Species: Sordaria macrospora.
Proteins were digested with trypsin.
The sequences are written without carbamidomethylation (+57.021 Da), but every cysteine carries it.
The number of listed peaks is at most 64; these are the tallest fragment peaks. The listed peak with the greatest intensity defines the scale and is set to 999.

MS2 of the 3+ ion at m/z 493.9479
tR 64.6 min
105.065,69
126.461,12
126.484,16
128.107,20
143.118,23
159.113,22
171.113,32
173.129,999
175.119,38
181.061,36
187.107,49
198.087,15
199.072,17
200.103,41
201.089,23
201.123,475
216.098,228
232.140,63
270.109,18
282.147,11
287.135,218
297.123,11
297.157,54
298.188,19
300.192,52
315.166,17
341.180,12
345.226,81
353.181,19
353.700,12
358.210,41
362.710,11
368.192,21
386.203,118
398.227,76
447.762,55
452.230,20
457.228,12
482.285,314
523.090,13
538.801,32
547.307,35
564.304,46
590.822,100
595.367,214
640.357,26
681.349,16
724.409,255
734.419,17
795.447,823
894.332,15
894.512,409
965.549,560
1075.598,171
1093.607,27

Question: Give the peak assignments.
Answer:
m/z 175.119: y_1 +R
m/z 232.140: y_2 +G
m/z 345.226: y_3 +L
m/z 482.285: y_4 +H
m/z 595.367: y_5 +L
m/z 298.188: y_5++
m/z 724.409: y_6 +E
m/z 362.710: y_6++
m/z 795.447: y_7 +A
m/z 398.227: y_7++
m/z 894.512: y_8 +V
m/z 447.762: y_8++
m/z 965.549: y_9 +A
m/z 1093.607: y_10 +Q
m/z 547.307: y_10++
m/z 590.822: y_11++ +S
m/z 640.357: y_12++ +V
m/z 201.123: b_2 +SL
m/z 300.192: b_3 +V
m/z 353.700: y_6-H2O++
m/z 1075.598: y_10-H2O
m/z 538.801: y_10-NH3++
m/z 173.129: a_2
m/z 143.118: internal AV-CO
m/z 159.113: internal VS-CO
m/z 171.113: internal AV
m/z 187.107: internal VS
m/z 198.087: internal SQ-H2O
m/z 200.103: internal QA
m/z 201.089: internal AE
m/z 216.098: internal SQ
m/z 287.135: internal SQA
m/z 297.157: internal VSQ-H2O
m/z 315.166: internal VSQ
m/z 386.203: internal VSQA

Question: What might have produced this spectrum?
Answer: SLVSQAVAELHLGR
Est. probability: 99%

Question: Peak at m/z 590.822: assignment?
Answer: The annotation at m/z 590.822 is y_11++, which stands for the last 11 residues (SQAVAELHLGR), charge 2+.

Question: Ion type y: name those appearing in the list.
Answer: y1, y2, y3, y4, y5, y6, y7, y8, y9, y10, y11 and y12.

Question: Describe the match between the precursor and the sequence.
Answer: The m/z calculates to 493.9475, so the error is +0.9 ppm.

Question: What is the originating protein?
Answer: Coatomer subunit epsilon (SMACR_02690, A0A8S9A5W7), residues 207 to 220.